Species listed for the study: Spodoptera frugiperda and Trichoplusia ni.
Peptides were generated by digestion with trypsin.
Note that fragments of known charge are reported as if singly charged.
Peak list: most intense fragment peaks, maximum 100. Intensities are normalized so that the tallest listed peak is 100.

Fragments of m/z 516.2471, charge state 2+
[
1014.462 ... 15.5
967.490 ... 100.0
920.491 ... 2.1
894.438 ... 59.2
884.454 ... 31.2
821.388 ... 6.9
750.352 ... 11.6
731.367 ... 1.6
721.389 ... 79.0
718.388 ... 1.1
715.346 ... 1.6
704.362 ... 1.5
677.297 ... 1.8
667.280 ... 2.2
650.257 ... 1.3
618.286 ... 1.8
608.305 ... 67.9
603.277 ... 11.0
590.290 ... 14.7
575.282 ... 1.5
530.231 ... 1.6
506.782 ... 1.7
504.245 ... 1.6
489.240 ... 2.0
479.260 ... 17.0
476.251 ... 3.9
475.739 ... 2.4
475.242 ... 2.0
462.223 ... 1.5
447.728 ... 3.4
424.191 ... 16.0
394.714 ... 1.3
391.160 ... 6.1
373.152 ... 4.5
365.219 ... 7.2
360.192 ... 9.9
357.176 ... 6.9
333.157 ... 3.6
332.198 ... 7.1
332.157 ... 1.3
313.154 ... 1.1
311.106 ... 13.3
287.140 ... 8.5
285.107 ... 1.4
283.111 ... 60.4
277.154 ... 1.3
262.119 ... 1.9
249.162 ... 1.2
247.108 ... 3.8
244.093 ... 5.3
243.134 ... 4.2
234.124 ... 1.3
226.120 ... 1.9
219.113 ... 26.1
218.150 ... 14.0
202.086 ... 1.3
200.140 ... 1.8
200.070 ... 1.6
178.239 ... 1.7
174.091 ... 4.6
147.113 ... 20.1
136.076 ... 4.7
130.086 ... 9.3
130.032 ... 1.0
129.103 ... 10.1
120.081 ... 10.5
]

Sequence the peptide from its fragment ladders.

The neutral mass of the precursor (m/z 516.2471, 2+) is 1030.480 Da.

Start at 19.018 (water plus a proton) and follow the y series from the C-terminus:
y1 147.113: +128.095 = K
y2 218.150: +71.037 = A
y3 365.219: +147.069 = F
y4 479.260: +114.041 = N
y5 608.305: +129.045 = E
y6 721.389: +113.084 = L/I
y7 884.454: +163.065 = Y
Between the last y ion and the whole peptide (MH+): 147.03 = M(+15.99)

b fragments, read from the N-terminus, starting with one proton (1.007):
b2 311.106: +310.099 = a gap, perhaps M(+15.99) + Y
b3 424.191: +113.085 = L/I
b5 667.280: +243.089 = a gap, perhaps D + Q, or E + N, or G + W
Mass difference, last b ion to MH+ minus H2O: 346.20 = an unassigned stretch

So the match is M[Oxidation]YIENFAK, and its mass works out to 1030.479 Da. The masses do not tell L from I, so that choice is not read from the ladders.

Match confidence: 99%
Fragment assignments: 147.113: y1, 218.150: y2, 365.219: y3, 479.260: y4, 608.305: y5, 721.389: y6, 884.454: y7, 311.106: b2, 424.191: b3, 667.280: b5, 129.103: y1-H2O, 130.086: y1-NH3, 200.140: y2-H2O, 590.290: y5-H2O, 704.362: y6-NH3, 247.108: b2-CH4SO, 360.192: b3-CH4SO, 603.277: b5-CH4SO, 750.352: b6-CH4SO, 821.388: b7-CH4SO, 283.111: a2, 219.113: int FA, 234.124: int NF-CO, 243.134: int IE, 244.093: int EN, 249.162: int YI-CO, 262.119: int NF, 277.154: int YI, 333.157: int NFA, 357.176: int IEN, 373.152: int ENF-H2O, 391.160: int ENF, 504.245: int IENF, 120.081: F immonium, 136.076: Y immonium